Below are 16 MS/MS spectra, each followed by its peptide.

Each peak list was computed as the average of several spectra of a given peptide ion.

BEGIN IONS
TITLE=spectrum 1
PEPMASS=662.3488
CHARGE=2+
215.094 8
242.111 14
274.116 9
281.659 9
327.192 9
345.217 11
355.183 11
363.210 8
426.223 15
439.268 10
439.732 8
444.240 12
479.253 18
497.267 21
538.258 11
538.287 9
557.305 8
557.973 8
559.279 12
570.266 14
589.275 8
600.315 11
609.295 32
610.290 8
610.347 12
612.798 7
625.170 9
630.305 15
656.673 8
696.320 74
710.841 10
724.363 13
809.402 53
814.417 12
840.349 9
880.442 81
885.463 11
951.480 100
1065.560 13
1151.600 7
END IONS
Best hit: TASIAAISASFER, 99%
Formula: C57H94N16O20 | Share of listed intensity explained: 61% | Cleavages seen: 7 of 12 | Residues the ladder does not order: T1-A2, S3-I4, S10-R13
Peak identities: 242.111 = b3-H2O, 426.223 = b5-H2O, 444.240 = b5, 497.267 = b6-H2O, 538.258 = y4, 609.295 = y5, 610.290 = y5 13C, 610.347 = b7-H2O, 696.320 = y6, 809.402 = y7, 880.442 = y8, 951.480 = y9, 1151.600 = y11

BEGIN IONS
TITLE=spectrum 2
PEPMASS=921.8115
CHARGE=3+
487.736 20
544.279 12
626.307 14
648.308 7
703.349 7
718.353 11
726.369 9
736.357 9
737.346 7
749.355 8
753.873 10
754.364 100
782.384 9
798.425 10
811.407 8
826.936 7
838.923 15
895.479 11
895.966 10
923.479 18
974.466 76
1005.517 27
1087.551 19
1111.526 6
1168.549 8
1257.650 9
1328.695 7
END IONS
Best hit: SALPQEGAPPYGPGLAGILPQTSVGEEK, 90%
Formula: C123H195N31O41 | Share of listed intensity explained: 77% | Cleavages seen: 10 of 27 | Residues the ladder does not order: S1-E6, G7-A8, P9-Y11, P13-L15, G17-I18, P20-Q21, S23-K28
Peak identities: 487.736 = y9^2, 544.279 = y10^2, 626.307 = b6, 648.308 = y6, 726.369 = a8, 736.357 = b8-H2O, 749.355 = y7, 754.364 = b8, 798.425 = y16^2, 826.936 = y17^2, 974.466 = y9, 1005.517 = y20^2, 1087.551 = y10, 1111.526 = b11, 1168.549 = b12, 1257.650 = y12, 1328.695 = y13

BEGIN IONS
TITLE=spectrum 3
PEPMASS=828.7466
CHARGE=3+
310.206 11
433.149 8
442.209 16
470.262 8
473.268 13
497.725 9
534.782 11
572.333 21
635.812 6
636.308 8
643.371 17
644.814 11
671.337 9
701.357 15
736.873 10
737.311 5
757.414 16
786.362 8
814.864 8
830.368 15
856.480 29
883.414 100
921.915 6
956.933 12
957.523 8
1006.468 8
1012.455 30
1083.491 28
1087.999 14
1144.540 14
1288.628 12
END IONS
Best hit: PVIYVANVTESDLAEPDSNSHVK, 99%
Formula: C108H170N28O39 | Share of listed intensity explained: 82% | Cleavages seen: 15 of 22 | Residues the ladder does not order: P1-V2, E10-D12, S18-N19, S20-K23
Peak identities: 310.206 = b3, 433.149 = int TESD, 442.209 = y8^2, 470.262 = y4, 473.268 = b4, 497.725 = y9-H2O^2, 572.333 = b5, 643.371 = b6, 671.337 = y6, 757.414 = b7, 786.362 = y7, 814.864 = y15^2, 856.480 = b8, 883.414 = y8, 956.933 = y18^2, 957.523 = b9, 1006.468 = y19^2, 1012.455 = y9, 1083.491 = y10, 1087.999 = y20^2, 1144.540 = y21^2, 1288.628 = b12

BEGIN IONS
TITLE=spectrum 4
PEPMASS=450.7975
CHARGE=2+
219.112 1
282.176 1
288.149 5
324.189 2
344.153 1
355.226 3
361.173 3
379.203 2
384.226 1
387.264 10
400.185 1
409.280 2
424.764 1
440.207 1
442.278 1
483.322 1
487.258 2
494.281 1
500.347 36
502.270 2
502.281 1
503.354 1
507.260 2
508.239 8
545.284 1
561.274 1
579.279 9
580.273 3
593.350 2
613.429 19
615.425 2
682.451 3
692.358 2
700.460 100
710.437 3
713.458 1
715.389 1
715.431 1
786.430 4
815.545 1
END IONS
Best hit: SLSIILVR, 98%
Formula: C41H77N11O11 | Share of listed intensity explained: 72% | Cleavages seen: 4 of 7 | Residues the ladder does not order: S1-L2, L6-R8
Peak identities: 288.149 = b3, 387.264 = y3, 442.278 = precursor-NH3^2, 483.322 = y4-NH3, 500.347 = y4, 613.429 = y5, 682.451 = y6-H2O, 700.460 = y6

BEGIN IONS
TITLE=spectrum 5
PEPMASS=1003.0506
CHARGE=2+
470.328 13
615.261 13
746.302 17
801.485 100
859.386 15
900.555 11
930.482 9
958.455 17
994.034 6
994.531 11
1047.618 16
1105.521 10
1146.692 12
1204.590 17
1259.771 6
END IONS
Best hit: SPTSGGQMLVFVPPHPLIK, 90%
Formula: C93H149N23O24S | Share of listed intensity explained: 97% | Cleavages seen: 7 of 18 | Residues the ladder does not order: S1-Q7, P13-H15, P16-K19
Peak identities: 470.328 = y4, 615.261 = b7, 746.302 = b8, 801.485 = y7, 859.386 = b9, 900.555 = y8, 958.455 = b10, 994.034 = precursor-H2O^2, 994.531 = precursor-NH3^2, 1047.618 = y9, 1105.521 = b11, 1146.692 = y10, 1204.590 = b12, 1259.771 = y11

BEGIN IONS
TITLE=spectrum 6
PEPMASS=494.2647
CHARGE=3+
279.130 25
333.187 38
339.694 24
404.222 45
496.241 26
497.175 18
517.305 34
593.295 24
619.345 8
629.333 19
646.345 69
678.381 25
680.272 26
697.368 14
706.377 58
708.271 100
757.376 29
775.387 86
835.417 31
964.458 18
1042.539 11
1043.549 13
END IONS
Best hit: STLHGPIEEIAWK, 99%
Formula: C68H105N17O20 | Share of listed intensity explained: 70% | Cleavages seen: 9 of 12 | Residues the ladder does not order: T2-H4, W12-K13
Peak identities: 333.187 = y2, 404.222 = y3, 496.241 = b5, 517.305 = y4, 593.295 = b6, 646.345 = y5, 678.381 = a7, 697.368 = y12^2, 706.377 = b7, 757.376 = y6-H2O, 775.387 = y6, 835.417 = b8, 964.458 = b9, 1042.539 = y9, 1043.549 = y9 13C

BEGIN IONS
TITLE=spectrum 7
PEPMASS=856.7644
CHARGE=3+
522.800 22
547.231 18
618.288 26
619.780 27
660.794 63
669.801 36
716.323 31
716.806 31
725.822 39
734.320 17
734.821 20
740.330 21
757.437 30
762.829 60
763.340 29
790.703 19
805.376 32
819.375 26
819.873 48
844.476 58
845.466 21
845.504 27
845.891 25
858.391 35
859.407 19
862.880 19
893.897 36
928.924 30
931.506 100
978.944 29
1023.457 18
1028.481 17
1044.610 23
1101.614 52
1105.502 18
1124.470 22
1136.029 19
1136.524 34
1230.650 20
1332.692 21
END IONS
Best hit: SEELHDGNLELTEGISSNNVALVK, 90%
Formula: C108H178N30O42 | Share of listed intensity explained: 58% | Cleavages seen: 8 of 23 | Residues the ladder does not order: S1-E10, L11-T12, N18-A21, L22-K24
Peak identities: 522.800 = y10^2, 660.794 = b12-H2O^2, 669.801 = b12^2, 725.822 = b13-NH3^2, 734.320 = b13^2, 734.821 = b13^2 13C, 757.437 = y7, 762.829 = b14^2, 763.340 = b14^2 13C, 819.375 = b15^2, 819.873 = b15^2 13C, 844.476 = y8, 845.466 = y8 13C, 862.880 = b16^2, 931.506 = y9, 1044.610 = y10, 1101.614 = y11, 1105.502 = b21^2, 1124.470 = b10, 1230.650 = y12

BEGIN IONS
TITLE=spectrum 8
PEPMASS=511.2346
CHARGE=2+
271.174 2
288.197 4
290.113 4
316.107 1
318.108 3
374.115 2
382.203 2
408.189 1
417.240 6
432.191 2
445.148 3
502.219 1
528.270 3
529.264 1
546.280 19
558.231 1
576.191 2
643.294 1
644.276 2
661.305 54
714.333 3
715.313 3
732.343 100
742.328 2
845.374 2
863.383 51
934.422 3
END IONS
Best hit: SAMADEELR, 99%
Formula: C40H68N12O17S | Share of listed intensity explained: 97% | Cleavages seen: 7 of 8 | Residues the ladder does not order: L8-R9
Peak identities: 271.174 = y2-NH3, 288.197 = y2, 290.113 = b3, 316.107 = int ADE, 318.108 = int MAD, 374.115 = int DEE, 417.240 = y3, 432.191 = y7^2, 445.148 = int ADEE, 502.219 = precursor-H2O^2, 528.270 = y4-H2O, 529.264 = y4-H2O 13C, 546.280 = y4, 643.294 = y5-H2O, 644.276 = y5-NH3, 661.305 = y5, 714.333 = y6-H2O, 715.313 = y6-NH3, 732.343 = y6, 845.374 = y7-H2O, 863.383 = y7, 934.422 = y8

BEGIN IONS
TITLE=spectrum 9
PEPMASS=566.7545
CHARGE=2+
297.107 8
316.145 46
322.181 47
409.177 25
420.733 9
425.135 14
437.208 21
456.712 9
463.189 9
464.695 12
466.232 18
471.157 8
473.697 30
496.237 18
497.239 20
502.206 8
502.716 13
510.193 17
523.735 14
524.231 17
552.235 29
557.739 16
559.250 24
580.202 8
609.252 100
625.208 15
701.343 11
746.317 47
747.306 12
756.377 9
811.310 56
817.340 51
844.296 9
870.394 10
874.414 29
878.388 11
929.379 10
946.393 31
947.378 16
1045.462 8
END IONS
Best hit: SVEAHGN(deam)DFR, 99%
Formula: C47H69N15O18 | Share of listed intensity explained: 67% | Cleavages seen: 8 of 9 | Residues the ladder does not order: F9-R10
Peak identities: 316.145 = b3, 322.181 = y2, 409.177 = y7^2, 425.135 = int HGN(deam)D, 437.208 = y3, 464.695 = y8-H2O^2, 473.697 = y8^2, 496.237 = a5, 524.231 = b5, 552.235 = y4, 557.739 = precursor-H2O^2, 609.252 = y5, 746.317 = y6, 811.310 = b8, 817.340 = y7, 929.379 = y8-NH3, 946.393 = y8, 1045.462 = y9

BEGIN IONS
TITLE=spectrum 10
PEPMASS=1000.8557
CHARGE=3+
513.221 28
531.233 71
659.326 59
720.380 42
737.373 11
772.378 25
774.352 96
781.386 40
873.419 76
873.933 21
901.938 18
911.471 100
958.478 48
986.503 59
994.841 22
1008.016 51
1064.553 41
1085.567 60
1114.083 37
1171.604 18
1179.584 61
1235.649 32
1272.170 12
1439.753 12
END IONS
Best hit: SAATEAPPKPTQPPTSPSGIVLVDPSEAQK, 90%
Formula: C131H214N34O46 | Share of listed intensity explained: 96% | Cleavages seen: 9 of 29 | Residues the ladder does not order: S1-A6, P7-Q12, P13-S16, P17-G19, P25-K30
Peak identities: 513.221 = b6-H2O, 531.233 = b6, 659.326 = y6, 720.380 = y14^2, 772.378 = b16-H2O^2, 774.352 = y7, 781.386 = b16^2, 873.419 = y8, 901.938 = b19^2, 911.471 = y18^2, 958.478 = b20^2, 986.503 = y9, 994.841 = precursor-H2O^3, 1008.016 = b21^2, 1064.553 = b22^2, 1085.567 = y10, 1114.083 = b23^2, 1171.604 = b24^2, 1179.584 = b12, 1235.649 = y24^2, 1439.753 = y14

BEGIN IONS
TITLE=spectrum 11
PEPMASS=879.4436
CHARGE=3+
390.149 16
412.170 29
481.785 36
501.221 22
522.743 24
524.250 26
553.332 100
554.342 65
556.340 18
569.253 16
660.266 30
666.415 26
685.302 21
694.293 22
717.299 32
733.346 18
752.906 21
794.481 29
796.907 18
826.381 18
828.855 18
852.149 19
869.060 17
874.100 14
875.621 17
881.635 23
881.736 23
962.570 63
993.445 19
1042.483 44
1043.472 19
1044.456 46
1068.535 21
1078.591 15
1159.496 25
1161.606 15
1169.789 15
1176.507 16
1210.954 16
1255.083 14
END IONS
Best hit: SAASPSPSTATSSPSGSVDPAQLPPALR, 90%
Formula: C111H182N32O42 | Share of listed intensity explained: 41% | Cleavages seen: 7 of 27 | Residues the ladder does not order: S1-S6, P7-S8, T9-S13, P14-D19, P20-A21, P24-R28
Peak identities: 412.170 = int DPAQ, 481.785 = y9^2, 501.221 = b6, 553.332 = y5, 554.342 = y5 13C, 666.415 = y6, 685.302 = b8, 752.906 = y15^2, 794.481 = y7, 962.570 = y9, 1068.535 = y22^2

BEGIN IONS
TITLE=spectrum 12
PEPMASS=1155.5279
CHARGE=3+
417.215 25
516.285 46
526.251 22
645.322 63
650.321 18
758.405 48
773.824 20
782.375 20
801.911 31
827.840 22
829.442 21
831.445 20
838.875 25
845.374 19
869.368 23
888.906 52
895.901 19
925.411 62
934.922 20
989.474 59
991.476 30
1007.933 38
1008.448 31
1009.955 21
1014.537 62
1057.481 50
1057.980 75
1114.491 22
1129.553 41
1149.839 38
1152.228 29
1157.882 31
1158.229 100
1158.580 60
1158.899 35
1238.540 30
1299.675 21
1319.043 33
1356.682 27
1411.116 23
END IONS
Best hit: TDTGC(cam)GAHTDYGLLTLVNQDDDIC(cam)ALEVQNR, 90%
Formula: C142H226N42O55S2 | Share of listed intensity explained: 31% | Cleavages seen: 8 of 30 | Residues the ladder does not order: T1-L16, N18-I23, Q29-R31
Peak identities: 417.215 = y3, 516.285 = y4, 645.322 = y5, 758.405 = y6, 829.442 = y7, 838.875 = b16^2, 845.374 = y14^2, 989.474 = y8, 1057.980 = b20-H2O^2, 1149.839 = precursor-NH3^3, 1238.540 = b23^2

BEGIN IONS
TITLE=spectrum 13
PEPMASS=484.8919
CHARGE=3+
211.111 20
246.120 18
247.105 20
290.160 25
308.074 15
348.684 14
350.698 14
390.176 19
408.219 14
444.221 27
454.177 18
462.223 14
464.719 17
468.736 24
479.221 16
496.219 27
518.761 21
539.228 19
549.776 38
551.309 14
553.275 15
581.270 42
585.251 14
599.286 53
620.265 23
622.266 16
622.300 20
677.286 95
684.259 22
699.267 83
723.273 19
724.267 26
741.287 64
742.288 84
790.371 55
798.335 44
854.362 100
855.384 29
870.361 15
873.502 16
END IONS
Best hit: QYGIHLGTEM(ox)C(cam)K, 99%
Formula: C61H97N17O20S2 | Share of listed intensity explained: 50% | Cleavages seen: 6 of 11 | From protein: Methylenetetrahydrofolate reductase (NADH) 1 (Q9SE94) | Residues: 261-272 | Residues the ladder does not order: Q1-Y2, G3-I4, T8-E9, M10-K12
Peak identities: 390.176 = y3-CH4SO, 444.221 = b4-H2O, 454.177 = y3, 462.223 = b4, 479.221 = precursor-NH3^3, 496.219 = y8^2, 581.270 = y10^2, 599.286 = b5, 620.265 = y5-CH4SO, 677.286 = y6-CH4SO, 684.259 = y5, 723.273 = y6-H2O, 724.267 = y6-NH3, 741.287 = y6, 790.371 = y7-CH4SO, 854.362 = y7

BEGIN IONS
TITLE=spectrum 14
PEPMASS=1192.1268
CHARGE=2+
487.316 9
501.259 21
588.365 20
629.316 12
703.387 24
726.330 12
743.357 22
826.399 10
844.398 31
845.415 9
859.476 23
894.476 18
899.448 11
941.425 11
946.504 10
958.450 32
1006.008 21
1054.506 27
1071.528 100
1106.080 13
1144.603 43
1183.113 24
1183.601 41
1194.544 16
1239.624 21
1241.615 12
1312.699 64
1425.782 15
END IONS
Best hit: TASLQGANTNLPAPTSGVDTLVQK, 99%
Formula: C101H171N29O37 | Share of listed intensity explained: 91% | Cleavages seen: 14 of 23 | Residues the ladder does not order: T1-A2, S3-L4, G6-A7, P12-A13, P14-T15, G17-V18, L21-K24
Peak identities: 487.316 = y4, 501.259 = b5, 588.365 = y5, 629.316 = b7, 703.387 = y6, 726.330 = b8-NH3, 743.357 = b8, 826.399 = b9-H2O, 844.398 = b9, 845.415 = b9 13C, 859.476 = y8, 941.425 = b10-NH3, 946.504 = y9, 958.450 = b10, 1006.008 = y20^2, 1054.506 = b11-NH3, 1071.528 = b11, 1106.080 = y22^2, 1144.603 = y11, 1183.113 = precursor-H2O^2, 1183.601 = precursor-NH3^2, 1239.624 = b13, 1312.699 = y13, 1425.782 = y14

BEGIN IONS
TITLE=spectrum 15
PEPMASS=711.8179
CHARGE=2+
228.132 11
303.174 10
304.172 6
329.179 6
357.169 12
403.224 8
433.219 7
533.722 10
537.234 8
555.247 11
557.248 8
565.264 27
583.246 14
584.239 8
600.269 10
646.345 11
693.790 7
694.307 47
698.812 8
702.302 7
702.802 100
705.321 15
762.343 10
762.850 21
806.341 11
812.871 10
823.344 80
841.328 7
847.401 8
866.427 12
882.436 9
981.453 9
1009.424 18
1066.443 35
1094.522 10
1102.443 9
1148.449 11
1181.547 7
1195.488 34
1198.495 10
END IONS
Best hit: QVEGWEEFDQR, 99%
Formula: C62H87N17O22 | Share of listed intensity explained: 66% | Cleavages seen: 7 of 10 | Residues the ladder does not order: Q1-V2, F8-D9, Q10-R11
Peak identities: 228.132 = b2, 303.174 = y2, 329.179 = a3, 357.169 = b3, 533.722 = y8^2, 565.264 = y4, 583.246 = b5-NH3, 584.239 = b5-NH3 13C, 600.269 = b5, 694.307 = y5, 702.802 = precursor-H2O^2, 823.344 = y6, 841.328 = b7-NH3, 1009.424 = y7, 1066.443 = y8, 1102.443 = b9-H2O, 1195.488 = y9

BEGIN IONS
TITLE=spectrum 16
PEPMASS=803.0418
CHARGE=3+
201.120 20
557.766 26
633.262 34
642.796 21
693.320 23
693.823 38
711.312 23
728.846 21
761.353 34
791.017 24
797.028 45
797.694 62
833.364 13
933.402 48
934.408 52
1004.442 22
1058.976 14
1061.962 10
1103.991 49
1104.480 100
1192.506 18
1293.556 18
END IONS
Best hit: SLSSEEKPQQTSTATDEEPAGSK, 90%
Formula: C97H159N27O44 | Share of listed intensity explained: 85% | Cleavages seen: 9 of 22 | Residues the ladder does not order: S1-L2, S3-E6, P8-Q9, S12-T13, T15-A20, G21-K23
Peak identities: 201.120 = b2, 557.766 = b10^2, 633.262 = b6, 642.796 = b12-H2O^2, 693.320 = b13-H2O^2, 693.823 = b13-NH3^2, 711.312 = y14^2, 728.846 = b14-H2O^2, 761.353 = b7, 797.028 = precursor-H2O^3, 933.402 = y9, 934.408 = y9 13C, 1004.442 = y10, 1058.976 = b20^2, 1103.991 = y21^2, 1104.480 = y21^2 13C, 1192.506 = y12, 1293.556 = y13

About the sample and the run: Taxonomy: Zea mays. Fragmentation was done with CID.